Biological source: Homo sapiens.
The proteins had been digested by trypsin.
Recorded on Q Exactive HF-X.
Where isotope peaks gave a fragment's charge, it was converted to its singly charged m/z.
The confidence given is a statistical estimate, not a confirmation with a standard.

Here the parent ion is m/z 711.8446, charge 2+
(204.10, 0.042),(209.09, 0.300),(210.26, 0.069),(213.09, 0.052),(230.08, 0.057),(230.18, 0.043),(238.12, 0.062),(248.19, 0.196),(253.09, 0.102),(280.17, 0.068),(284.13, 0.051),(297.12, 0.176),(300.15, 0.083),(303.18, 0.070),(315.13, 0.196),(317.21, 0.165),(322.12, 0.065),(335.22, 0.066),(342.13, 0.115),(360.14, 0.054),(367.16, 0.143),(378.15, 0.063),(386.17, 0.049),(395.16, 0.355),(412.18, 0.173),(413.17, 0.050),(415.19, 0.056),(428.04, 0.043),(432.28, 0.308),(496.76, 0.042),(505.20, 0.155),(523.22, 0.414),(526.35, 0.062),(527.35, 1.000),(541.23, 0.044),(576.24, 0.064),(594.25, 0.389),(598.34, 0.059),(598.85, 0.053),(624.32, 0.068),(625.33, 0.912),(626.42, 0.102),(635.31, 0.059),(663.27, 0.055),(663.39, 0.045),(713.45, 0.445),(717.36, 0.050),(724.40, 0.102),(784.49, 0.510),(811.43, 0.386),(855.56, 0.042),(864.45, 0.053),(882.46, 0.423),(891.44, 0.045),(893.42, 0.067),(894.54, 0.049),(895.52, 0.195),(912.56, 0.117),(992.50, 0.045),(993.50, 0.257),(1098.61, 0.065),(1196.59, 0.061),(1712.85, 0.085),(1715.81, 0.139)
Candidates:
1. EPGEQASVPLS[+79.9663]PK[+4.0251]: 99%
Backbone bonds with an ion: 9 of 12
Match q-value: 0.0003
Order taken from the database: E1-P2, P9-L10, P12-K13
What each peak is: 527.35 y5-98 | 625.33 y5 | 784.49 y8-98 | 713.45 y7-98 | 882.46 y8 | 523.22 b5-18 | 594.25 b6-18 | 811.43 y7 | 395.16 b4-18 | 209.09 b2-18 | 993.50 y9-17 | 315.13 int(GEQ) | 248.19 y2 | 297.12 int(GEQ-18) | 412.18 int(PGEQ) | 317.21 y3-98 | 912.56 y9-98 | 724.40 y6 | 626.42 y6-98 | 1098.61 y11-98 | 378.15 int(PLS[+79.9663]) | 1196.59 y11 | 598.34 y12-98(2+) | 415.19 y3 | 864.45 y8-18 | 284.13 b3 | 413.17 b4 | 386.17 int(GEQA) | 992.50 y9-18 | 541.23 b5 | 230.18 y2-18 | 496.76 y9-18(2+)